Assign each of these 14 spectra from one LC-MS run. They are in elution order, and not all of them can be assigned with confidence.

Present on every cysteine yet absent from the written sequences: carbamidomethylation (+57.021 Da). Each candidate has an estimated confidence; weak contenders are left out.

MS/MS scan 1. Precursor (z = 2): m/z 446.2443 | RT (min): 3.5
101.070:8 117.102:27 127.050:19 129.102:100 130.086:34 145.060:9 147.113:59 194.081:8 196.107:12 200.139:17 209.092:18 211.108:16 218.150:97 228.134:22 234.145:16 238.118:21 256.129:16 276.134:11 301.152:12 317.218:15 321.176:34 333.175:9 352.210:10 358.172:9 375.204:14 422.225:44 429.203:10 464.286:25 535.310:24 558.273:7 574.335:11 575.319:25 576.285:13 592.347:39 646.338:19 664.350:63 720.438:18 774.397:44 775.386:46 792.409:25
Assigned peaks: 147.113 y1; 234.145 y2; 321.176 y3; 422.225 y4; 535.310 y5; 664.350 y6; 792.409 y7; 228.134 b2; 129.102 y1-H2O; 130.086 y1-NH3; 646.338 y6-H2O; 774.397 y7-H2O; 775.386 y7-NH3; 211.108 b2-NH3; 200.139 a2; 101.070 immonium Q
Proposed peptide: VQELTSSK
How sure: secure
Other possibilities: none
Molecular formula: C37H66N10O15; Backbone bonds with an ion: 7 of 7; Neutral mass: 890.474 Da

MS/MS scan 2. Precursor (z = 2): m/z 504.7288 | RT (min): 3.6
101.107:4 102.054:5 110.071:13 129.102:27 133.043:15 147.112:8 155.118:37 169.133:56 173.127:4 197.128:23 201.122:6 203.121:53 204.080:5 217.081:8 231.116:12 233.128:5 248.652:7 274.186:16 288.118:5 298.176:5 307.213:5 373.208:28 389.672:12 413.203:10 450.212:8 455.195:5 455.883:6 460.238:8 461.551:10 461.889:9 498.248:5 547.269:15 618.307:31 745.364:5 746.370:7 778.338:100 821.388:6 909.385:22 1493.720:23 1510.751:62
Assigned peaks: no assignments
Proposed peptide: not identified
Neutral mass: 1007.443 Da

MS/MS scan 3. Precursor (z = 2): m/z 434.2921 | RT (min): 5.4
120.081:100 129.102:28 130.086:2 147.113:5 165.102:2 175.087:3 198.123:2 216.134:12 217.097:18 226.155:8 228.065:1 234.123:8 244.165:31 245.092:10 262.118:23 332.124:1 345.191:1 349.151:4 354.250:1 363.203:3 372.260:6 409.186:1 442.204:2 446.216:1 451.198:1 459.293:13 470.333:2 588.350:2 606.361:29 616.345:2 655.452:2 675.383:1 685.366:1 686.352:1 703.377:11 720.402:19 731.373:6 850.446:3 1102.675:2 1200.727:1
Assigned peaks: no assignments
Proposed peptide: no confident match
Neutral mass: 866.570 Da

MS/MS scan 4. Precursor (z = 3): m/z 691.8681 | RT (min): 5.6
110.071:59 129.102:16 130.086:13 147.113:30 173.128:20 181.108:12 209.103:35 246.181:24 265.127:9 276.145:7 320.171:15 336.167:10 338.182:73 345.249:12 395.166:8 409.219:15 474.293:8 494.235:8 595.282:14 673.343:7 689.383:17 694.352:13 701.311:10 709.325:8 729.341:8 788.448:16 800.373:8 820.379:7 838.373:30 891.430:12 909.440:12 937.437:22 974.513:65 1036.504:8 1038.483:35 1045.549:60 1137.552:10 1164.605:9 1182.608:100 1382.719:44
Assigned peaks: no assignments
Proposed peptide: not identified
Neutral mass: 2072.582 Da

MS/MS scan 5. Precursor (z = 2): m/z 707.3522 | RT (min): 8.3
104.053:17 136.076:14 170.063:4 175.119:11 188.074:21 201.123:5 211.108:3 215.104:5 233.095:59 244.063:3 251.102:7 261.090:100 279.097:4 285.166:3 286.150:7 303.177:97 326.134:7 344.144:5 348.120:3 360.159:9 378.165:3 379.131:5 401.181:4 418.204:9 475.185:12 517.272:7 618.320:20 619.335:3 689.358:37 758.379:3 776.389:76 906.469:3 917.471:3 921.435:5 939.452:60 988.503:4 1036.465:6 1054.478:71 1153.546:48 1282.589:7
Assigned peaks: 175.119 y1; 689.358 y7; 917.471 y9; 988.503 y10
Proposed peptide: APEQADLTGGALDR
How sure: probable
Other possibilities: none
Molecular formula: C58H96N18O23; Backbone bonds with an ion: 4 of 13; Neutral mass: 1412.690 Da

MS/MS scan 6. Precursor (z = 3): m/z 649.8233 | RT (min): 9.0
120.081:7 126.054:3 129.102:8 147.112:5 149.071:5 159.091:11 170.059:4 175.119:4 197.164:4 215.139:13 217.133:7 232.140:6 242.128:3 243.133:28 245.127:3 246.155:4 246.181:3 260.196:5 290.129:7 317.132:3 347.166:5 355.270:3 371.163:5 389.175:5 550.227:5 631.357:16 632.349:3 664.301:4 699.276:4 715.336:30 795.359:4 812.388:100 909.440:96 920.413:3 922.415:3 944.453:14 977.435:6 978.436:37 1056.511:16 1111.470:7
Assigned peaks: no assignments
Proposed peptide: none found
Neutral mass: 1946.448 Da

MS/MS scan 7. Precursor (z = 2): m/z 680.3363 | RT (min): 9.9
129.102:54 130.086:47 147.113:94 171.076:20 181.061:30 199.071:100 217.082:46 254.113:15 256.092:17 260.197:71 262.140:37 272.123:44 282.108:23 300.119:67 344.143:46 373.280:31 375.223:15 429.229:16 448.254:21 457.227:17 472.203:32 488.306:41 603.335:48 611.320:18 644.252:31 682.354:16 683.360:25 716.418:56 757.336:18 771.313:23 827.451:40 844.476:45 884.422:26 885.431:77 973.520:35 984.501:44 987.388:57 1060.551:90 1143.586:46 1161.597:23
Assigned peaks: no assignments
Proposed peptide: unassigned
Neutral mass: 1358.658 Da

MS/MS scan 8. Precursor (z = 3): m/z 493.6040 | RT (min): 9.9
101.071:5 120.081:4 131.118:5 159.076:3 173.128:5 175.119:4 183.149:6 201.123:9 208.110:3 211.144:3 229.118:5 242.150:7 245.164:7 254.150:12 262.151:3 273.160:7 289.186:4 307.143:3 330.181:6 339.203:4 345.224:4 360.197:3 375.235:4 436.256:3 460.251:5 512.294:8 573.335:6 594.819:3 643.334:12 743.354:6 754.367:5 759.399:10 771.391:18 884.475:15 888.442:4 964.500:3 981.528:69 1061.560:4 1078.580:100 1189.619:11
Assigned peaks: no assignments
Proposed peptide: unassigned
Neutral mass: 1477.790 Da

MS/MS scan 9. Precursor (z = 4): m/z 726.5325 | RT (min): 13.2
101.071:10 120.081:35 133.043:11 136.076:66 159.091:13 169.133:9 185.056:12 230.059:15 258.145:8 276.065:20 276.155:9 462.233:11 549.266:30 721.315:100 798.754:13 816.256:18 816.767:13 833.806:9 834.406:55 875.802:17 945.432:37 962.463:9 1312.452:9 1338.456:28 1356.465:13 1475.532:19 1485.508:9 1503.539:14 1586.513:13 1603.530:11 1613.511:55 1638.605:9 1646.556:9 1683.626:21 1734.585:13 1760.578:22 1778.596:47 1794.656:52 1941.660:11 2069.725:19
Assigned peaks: no assignments
Proposed peptide: unidentified
Neutral mass: 2902.101 Da

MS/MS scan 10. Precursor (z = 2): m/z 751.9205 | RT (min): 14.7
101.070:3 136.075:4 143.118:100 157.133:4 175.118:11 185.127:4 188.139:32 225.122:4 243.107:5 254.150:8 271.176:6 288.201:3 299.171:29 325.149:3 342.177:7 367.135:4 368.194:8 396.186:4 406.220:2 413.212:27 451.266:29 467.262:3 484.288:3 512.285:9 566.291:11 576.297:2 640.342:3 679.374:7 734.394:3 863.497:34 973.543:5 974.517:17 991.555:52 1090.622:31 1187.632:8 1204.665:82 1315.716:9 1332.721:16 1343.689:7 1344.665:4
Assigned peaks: no assignments
Proposed peptide: unassigned
Neutral mass: 1501.826 Da

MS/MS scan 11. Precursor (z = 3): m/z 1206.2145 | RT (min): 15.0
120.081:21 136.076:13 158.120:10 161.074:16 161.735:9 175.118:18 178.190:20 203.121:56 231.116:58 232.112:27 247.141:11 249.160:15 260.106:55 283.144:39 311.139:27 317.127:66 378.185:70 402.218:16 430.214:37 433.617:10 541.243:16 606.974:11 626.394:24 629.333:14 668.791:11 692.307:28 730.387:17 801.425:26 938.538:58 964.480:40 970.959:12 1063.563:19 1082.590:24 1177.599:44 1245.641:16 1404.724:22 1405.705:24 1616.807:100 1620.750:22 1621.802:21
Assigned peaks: 175.118 y1; 629.333 y6; 730.387 y7; 801.425 y8; 964.480 y9; 1063.563 y10; 1177.599 y11; 1404.724 y13; 1616.807 y15; 231.116 b2; 378.185 b3; 541.243 b4; 203.121 a2; 283.144 internal-FY-CO; 311.139 internal-FY; 120.081 immonium F; 136.076 immonium Y
Proposed peptide: MVFYIEACESGSMMNHLPDNINVYATTAANPR
How sure: probable
Other possibilities: none
Molecular formula: C155H238N42O50S4; Backbone bonds with an ion: 12 of 31; Neutral mass: 3615.622 Da

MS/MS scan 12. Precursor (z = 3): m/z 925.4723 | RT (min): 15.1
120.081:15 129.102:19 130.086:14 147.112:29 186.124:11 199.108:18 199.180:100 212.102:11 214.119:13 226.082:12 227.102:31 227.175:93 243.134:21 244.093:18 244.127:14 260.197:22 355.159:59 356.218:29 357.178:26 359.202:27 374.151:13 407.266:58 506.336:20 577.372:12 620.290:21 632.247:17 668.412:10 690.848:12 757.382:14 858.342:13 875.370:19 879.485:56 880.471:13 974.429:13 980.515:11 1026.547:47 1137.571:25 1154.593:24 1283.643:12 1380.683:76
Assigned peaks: no assignments
Proposed peptide: unassigned
Neutral mass: 2773.395 Da

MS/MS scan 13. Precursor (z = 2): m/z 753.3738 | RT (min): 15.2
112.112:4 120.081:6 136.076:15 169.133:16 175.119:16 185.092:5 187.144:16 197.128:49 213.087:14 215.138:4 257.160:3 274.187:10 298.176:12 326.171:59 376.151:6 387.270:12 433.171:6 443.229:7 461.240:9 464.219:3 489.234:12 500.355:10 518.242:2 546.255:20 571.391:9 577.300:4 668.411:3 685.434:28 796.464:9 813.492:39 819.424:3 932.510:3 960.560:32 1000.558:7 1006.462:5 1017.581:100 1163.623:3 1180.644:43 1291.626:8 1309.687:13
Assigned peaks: no assignments
Proposed peptide: no confident match
Neutral mass: 1504.733 Da

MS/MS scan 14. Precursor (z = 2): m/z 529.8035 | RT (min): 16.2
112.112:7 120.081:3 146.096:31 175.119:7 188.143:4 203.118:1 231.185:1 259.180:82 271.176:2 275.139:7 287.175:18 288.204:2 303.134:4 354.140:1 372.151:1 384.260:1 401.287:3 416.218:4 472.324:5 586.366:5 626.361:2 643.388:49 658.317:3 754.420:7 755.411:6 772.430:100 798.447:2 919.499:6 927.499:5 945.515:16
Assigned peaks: no assignments
Proposed peptide: unidentified
Neutral mass: 1057.592 Da

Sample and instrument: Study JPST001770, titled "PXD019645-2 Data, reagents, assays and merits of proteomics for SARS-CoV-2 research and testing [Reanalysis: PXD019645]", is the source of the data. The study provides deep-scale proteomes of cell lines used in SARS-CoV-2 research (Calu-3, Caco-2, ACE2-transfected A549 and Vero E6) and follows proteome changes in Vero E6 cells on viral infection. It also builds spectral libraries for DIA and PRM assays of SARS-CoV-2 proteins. The proteins were cleaved with trypsin. Instrument for these spectra: Orbitrap Fusion Lumos.